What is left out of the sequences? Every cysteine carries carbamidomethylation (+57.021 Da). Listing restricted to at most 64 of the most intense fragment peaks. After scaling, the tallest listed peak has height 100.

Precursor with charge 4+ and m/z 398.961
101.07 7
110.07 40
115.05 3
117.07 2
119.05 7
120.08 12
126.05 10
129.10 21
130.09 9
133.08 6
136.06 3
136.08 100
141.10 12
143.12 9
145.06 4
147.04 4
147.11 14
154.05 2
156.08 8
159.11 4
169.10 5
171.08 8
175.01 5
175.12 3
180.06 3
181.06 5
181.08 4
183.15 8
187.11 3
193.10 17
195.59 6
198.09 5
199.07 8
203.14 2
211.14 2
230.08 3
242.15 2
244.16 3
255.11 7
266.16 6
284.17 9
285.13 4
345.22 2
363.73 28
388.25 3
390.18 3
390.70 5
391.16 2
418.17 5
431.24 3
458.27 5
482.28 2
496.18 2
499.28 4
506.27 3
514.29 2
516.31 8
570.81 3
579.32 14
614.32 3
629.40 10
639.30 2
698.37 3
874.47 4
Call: QSGYGGQTK(+14.02)QIFHK (speculative, 35%)
Neutral mass: 1591.815 Da
Fragment matches: 101.07: a1, 110.07: Imm-H, 115.05: GG internal, 117.07: SG-28 internal, 120.08: Imm-F, 129.10: y1-18, 130.09: y1-17, 136.08: Imm-Y, 145.06: SG internal, 147.11: y1, 198.09: b2-18, 199.07: b2-17, 242.15: QI internal, 244.16: TK(+14.02) internal, 255.11: b3-18, 266.16: y2-18, 284.17: y2, 285.13: FH internal, 418.17: b4-18, 431.24: y3, 458.27: y7^2, 570.81: y10-17^2, 579.32: y10^2

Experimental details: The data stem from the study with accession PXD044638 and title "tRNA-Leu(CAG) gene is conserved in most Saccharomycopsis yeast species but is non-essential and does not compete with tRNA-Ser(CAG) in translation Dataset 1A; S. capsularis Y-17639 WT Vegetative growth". The sample was taken from Saccharomycopsis capsularis. Conditions of this sample: strain: NRRL Y-17639; genotype: wild type; material: cells; medium: YPD agar; time: vegetative growth, 3 days. Proteins were digested with trypsin. Mass spectrometer: Q Exactive. Fragmentation method: HCD.